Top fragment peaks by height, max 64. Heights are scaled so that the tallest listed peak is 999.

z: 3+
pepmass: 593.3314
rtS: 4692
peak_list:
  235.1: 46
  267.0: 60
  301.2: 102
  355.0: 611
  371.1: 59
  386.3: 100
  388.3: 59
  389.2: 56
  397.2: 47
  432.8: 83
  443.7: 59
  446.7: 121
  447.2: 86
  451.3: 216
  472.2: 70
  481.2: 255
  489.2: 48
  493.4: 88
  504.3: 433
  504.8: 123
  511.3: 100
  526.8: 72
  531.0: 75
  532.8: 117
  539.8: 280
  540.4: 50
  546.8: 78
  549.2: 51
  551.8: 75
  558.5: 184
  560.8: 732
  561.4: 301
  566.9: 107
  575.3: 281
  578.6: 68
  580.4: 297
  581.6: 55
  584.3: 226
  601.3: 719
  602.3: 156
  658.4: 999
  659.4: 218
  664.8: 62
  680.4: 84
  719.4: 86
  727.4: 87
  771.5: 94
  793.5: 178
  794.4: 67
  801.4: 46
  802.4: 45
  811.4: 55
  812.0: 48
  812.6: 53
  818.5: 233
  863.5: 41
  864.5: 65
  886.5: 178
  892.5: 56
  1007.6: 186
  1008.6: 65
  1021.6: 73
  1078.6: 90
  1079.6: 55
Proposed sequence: TAHLSAVLVDLGPDTIR
Confidence: 0.99
Also possible: -
Calculated mass: 1776.9734 Da
Precursor mass error: -0.6 ppm
Intensity explained: 53%
Backbone bonds with an ion: 7 of 16
Taxon: Streptomyces formicae
Residues whose order the peaks leave open: T1-V7, D14-R17
Peak identities: 301.2: y5++; 386.3: y7++; 388.3: b8-H2O++; 397.2: b8++; 443.7: y8++; 446.7: b9++; 493.4: y9++; 504.3: y4+; 560.8: b11++; 580.4: b12-H2O++; 584.3: y5-NH3+; 601.3: y5+; 602.3: y5+ isotope; 658.4: y6+; 659.4: y6+ isotope; 680.4: b7+; 771.5: y7+; 793.5: b8+; 794.4: b8+ isotope; 886.5: y8+; 892.5: b9+; 1007.6: b10+; 1008.6: b10+ isotope

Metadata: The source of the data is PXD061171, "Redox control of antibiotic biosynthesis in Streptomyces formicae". The sample was obtained from Streptomyces formicae. Sample conditions: material: whole-cell biomass; medium: SFM agar; time: 5 days growth. Protease used: trypsin. Run on Orbitrap Eclipse, fragmented with CID. Low-resolution MS/MS; allow 0.5 m/z on fragment masses.